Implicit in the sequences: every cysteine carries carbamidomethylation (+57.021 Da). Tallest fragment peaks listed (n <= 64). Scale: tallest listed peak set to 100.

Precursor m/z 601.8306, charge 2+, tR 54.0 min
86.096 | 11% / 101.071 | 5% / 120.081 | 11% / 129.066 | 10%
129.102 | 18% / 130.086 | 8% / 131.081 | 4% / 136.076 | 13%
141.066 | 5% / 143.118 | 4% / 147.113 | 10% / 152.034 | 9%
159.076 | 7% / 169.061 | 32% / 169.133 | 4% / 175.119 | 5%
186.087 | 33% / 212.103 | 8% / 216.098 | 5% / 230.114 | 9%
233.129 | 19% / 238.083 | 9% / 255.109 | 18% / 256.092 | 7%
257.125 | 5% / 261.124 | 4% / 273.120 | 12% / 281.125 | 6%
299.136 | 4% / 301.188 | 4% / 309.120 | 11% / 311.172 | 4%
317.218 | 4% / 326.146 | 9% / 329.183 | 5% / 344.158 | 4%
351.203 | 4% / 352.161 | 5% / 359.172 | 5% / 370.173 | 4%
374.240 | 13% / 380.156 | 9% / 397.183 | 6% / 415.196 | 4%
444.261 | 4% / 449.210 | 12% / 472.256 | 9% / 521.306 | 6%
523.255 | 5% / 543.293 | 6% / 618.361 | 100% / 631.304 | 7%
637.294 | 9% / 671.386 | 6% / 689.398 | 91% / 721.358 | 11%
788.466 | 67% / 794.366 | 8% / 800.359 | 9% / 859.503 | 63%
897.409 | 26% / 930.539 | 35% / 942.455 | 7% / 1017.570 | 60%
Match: GQSAAVAPFGGLK
Probability: 99%
Formula: C54H87N15O16
Calculated monoisotopic mass: 1201.6455 Da
Mass error: +0.9 ppm
Intensity explained: 74%
Precursor neutral mass: 1201.647 Da
Stretches of unproven order: G1-Q2, G11-L12
Assigned peaks:
147.11	y1
317.22	y3
374.24	y4
521.31	y5
618.36	y6
689.40	y7
788.47	y8
859.50	y9
930.54	y10
1017.57	y11
186.09	b2
273.12	b3
344.16	b4
415.20	b5
129.10	y1-H2O
130.09	y1-NH3
169.06	b2-NH3
255.11	b3-H2O
256.09	b3-NH3
326.15	b4-H2O
397.18	b5-H2O
131.08	int. SA-CO
141.07	int. SA-H2O
159.08	int. SA
212.10	int. SAA-H2O
216.10	int. QS
230.11	int. SAA
329.18	int. SAAV
359.17	int. PFGG
472.26	int. PFGGL
86.10	imm. L/I
101.07	imm. Q
120.08	imm. F

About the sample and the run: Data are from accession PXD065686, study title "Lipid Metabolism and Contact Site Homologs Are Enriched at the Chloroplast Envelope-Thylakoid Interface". organism=Lathyrus oleraceus. The study asks how lipids move from the chloroplast envelope to the thylakoid membrane, testing for direct membrane contacts. Pea chloroplast membranes were split into inner envelope and thylakoid fractions and then separated on continuous sucrose gradients. Serial gradient fractions were profiled by proteomics to find proteins enriched in an intermediate-density membrane population. Pea chloroplasts were lysed, and membranes were separated on discontinuous then continuous sucrose gradients. Fractions were TCA-precipitated, gel-loaded and digested in-gel with trypsin. Peptides were run by nano-LC-MS/MS on a CSH C18 column with an Orbitrap Eclipse and searched with Mascot. The proteins underwent trypsin digestion. Acquired on Orbitrap Eclipse.